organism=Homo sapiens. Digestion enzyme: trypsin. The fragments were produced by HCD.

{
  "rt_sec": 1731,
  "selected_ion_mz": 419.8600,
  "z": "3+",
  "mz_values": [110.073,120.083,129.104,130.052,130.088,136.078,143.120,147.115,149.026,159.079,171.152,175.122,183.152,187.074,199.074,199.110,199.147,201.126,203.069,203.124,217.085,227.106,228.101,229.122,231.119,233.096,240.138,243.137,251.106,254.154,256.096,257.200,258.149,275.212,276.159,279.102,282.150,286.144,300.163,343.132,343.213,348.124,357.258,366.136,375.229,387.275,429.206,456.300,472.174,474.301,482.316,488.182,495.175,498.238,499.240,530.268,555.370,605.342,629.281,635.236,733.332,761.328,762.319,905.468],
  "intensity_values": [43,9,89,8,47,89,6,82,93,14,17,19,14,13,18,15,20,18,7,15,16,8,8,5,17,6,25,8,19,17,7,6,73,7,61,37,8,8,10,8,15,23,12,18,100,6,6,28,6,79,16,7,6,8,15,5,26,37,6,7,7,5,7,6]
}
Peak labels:
y1 +K: 147.115
y2 +E: 276.159
y3 +V: 375.229
y4 +V: 474.301
y5 +M: 605.342
b2 +YD: 279.102
b3 +S: 366.136
y1-H2O: 129.104
y1-NH3: 130.088
y2-H2O: 258.149
b3-H2O: 348.124
b6-H2O: 635.236
a2: 251.106
SA internal: 159.079
VV-CO internal: 171.152
SE-H2O internal: 199.074
VV internal: 199.147
VE-CO internal: 201.126
DS internal: 203.069
MV-CO internal: 203.124
SE internal: 217.085
VE internal: 229.122
MV internal: 231.119
immonium Y: 136.078
Sequence: YDSASEMVVEK (90%)
Chemical formula: C53H84N12O21S
Precursor mass error: -1.0 ppm
Intensity explained: 63%
Order taken from the database: Y1-D2, A4-E6